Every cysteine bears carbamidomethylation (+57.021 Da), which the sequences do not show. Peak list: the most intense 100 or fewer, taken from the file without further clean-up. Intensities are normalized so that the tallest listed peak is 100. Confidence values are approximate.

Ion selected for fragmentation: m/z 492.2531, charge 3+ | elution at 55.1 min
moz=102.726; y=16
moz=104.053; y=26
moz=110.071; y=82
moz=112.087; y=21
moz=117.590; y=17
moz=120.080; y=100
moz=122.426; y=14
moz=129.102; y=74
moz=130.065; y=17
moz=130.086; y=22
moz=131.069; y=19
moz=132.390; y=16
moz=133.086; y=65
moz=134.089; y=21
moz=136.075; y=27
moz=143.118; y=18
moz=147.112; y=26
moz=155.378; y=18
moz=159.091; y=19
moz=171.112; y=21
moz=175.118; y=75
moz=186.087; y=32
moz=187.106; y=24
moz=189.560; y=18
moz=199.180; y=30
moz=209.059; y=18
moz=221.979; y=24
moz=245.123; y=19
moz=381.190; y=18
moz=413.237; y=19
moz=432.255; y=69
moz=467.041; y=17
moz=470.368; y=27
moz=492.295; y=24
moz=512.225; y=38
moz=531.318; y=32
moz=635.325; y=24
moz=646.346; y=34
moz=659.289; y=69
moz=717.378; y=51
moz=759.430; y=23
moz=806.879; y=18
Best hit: HSGVMFVADVAVSR
Est. probability: 0.99
Other contenders: none in contention
Elemental formula: C64H103N19O19S | Monoisotopic mass: 1473.7398 Da | Mass error: -1.6 ppm | Matched intensity: 52% | Source protein: Nitrogen regulatory protein P-II (glnB, A0A0K2GJU3) | Organism: Nitrospira moscoviensis
Marked peaks: 175.118 y1 | 432.255 y4 | 531.318 y5 | 646.346 y6 | 717.378 y7 | 381.190 b4 | 512.225 b5 | 659.289 b6 | 245.123 y2-NH3 | 143.118 internal VA-CO | 171.112 internal VA | 187.106 internal VS | 104.053 immonium M | 110.071 immonium H | 112.087 immonium R-NH3 | 120.080 immonium F

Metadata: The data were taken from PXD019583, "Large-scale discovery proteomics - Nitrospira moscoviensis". Species sampled: Nitrospira moscoviensis. Sample conditions: run type: fraction series; strain: M-1; genome: NZ_CP011801.1; material: cells; medium: NOB mineral salts medium with nitrite; setting: membrane bioreactor, steady state; extract: soluble protein fraction, high pH reversed-phase fractionated; fraction: high pH fraction 8. Protease for the digest: trypsin. The instrument in this experiment was Q Exactive.